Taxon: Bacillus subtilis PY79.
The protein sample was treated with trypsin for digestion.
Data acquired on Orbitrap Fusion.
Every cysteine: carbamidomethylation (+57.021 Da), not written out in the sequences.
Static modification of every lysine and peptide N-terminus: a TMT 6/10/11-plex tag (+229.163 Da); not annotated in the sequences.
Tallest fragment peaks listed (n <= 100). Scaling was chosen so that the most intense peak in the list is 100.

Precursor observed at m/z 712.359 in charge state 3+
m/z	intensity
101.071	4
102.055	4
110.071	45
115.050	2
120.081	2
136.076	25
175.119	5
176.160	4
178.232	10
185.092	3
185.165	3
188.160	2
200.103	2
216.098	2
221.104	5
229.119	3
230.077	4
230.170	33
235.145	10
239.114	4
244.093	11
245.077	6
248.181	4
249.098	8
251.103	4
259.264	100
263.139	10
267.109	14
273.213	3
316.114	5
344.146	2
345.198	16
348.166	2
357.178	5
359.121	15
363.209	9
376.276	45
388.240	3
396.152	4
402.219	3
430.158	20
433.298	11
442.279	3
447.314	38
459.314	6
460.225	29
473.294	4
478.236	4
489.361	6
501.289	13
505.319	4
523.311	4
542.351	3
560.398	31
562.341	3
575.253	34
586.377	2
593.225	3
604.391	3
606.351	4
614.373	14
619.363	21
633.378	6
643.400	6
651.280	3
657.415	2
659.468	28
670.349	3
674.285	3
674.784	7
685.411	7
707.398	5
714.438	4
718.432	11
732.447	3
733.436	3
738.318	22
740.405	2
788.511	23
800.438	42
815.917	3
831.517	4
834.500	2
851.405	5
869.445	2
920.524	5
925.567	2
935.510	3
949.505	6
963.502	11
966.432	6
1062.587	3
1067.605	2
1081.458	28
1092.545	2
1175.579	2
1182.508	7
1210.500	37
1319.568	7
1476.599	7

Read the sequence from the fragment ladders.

With a charge of 3+, the precursor at m/z 712.359 amounts to 2134.055 Da as a neutral molecule.

y series (read from the C-terminus; start 19.018, water plus a proton):
y1 376.276: +357.258 = K(+229.16)
y2 447.314: +71.038 = A
y3 560.398: +113.084 = L/I
y4 659.468: +99.070 = V
y5 788.511: +129.043 = E
y6 925.567: +137.056 = H
Intact peptide (MH+) less the final y ion: 1209.50 = a stretch that the mass alone does not identify

In the b series, reading runs from the N-terminus and begins at a proton (1.007):
b1 345.198: +344.191 = D with the terminal +229.16
b2 460.225: +115.027 = perhaps D
b3 575.253: +115.028 = perhaps D
b4 738.318: +163.065 = Y
b5 851.405: +113.087 = L/I
b6 966.432: +115.027 = D
b7 1081.458: +115.026 = D
b8 1210.500: +129.042 = E
b10 1476.599: +266.099 = a gap, perhaps E + H

Sequence with mass gaps: D(115.027 Da)(115.028 Da)YLDDEHEVLAK. Leu and Ile weigh the same, so both are written L.

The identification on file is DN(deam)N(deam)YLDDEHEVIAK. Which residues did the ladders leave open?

- N(deam): calculated 115.027, observed 115.027
- N(deam): calculated 115.027, observed 115.028
Peptide mass: 2134.047 Da (calculated).

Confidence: 99%
What each peak is: y1 376.28 | imm H 110.07 | y2 447.31 | b8 1210.50 | b3 575.25 | tag ion 230.17 | y3 560.40 | b2 460.23 | b7 1081.46 | y4 659.47 | imm Y 136.08 | y5 788.51 | b4 738.32 | b1 345.20 | int. EH 267.11 | int. EH-H2O 249.10 | b10 1476.60 | a8 1182.51 | b6 966.43 | int. DE 245.08 | b5 851.41 | imm E 102.06 | int. EHE 396.15 | int. EH-CO 239.11 | b9(2+) 674.29 | int. LD 229.12 | int. LDD 344.15 | y6 925.57